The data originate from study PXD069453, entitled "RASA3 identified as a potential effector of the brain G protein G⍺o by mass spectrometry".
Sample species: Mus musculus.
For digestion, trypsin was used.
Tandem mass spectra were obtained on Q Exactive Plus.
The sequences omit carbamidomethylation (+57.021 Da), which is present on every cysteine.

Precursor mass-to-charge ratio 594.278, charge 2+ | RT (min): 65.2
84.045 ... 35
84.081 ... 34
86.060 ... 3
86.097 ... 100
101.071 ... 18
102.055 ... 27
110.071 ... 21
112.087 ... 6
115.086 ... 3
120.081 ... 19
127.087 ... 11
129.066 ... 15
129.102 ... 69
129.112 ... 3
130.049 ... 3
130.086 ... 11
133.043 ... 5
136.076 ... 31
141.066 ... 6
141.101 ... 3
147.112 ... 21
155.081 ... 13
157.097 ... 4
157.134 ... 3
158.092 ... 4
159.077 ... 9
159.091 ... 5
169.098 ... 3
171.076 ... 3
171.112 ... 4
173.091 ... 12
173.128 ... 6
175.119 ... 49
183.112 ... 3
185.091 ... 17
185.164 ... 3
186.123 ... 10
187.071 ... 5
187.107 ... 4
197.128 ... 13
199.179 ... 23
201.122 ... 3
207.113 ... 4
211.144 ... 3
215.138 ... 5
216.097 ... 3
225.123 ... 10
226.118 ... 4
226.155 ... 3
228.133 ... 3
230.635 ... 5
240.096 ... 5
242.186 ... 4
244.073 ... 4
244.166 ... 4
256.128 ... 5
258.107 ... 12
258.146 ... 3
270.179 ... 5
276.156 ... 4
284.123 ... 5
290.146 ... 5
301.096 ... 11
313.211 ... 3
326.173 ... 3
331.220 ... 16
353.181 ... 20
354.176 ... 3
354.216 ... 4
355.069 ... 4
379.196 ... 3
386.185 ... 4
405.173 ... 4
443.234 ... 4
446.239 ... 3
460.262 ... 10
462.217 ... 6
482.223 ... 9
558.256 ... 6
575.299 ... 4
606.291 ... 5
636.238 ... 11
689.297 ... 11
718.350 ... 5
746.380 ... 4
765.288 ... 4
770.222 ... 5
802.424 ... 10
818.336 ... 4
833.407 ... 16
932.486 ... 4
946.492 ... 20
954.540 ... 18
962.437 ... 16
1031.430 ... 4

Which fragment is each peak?
* 175.119 = y1 +R
* 331.220 = y2 +R
* 460.262 = y3 +E
* 225.123 = b2 +(pyro)-QL
* 353.181 = b3 +Q
* 482.223 = b4 +E
* 158.092 = y1-NH3
* 313.211 = y2-H2O
* 443.234 = y3-NH3
* 558.256 = y4-NH3
* 689.297 = y5-NH3
* 207.113 = b2-H2O
* 84.045 = a1
* 197.128 = a2
* 86.097 = L/I immonium
* 101.071 = Q immonium
* 102.055 = E immonium
* 112.087 = R-NH3 immonium
* 129.112 = R immonium

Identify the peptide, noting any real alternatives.
(pyro)-QLQEMDERR (confidence 99%)

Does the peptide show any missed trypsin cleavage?
After R8; 1 in total.

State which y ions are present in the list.
y1, y2 and y3.

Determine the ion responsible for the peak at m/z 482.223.
Peak at m/z 482.223, assigned b4: the first 4 residues (QLQE), charge 1+.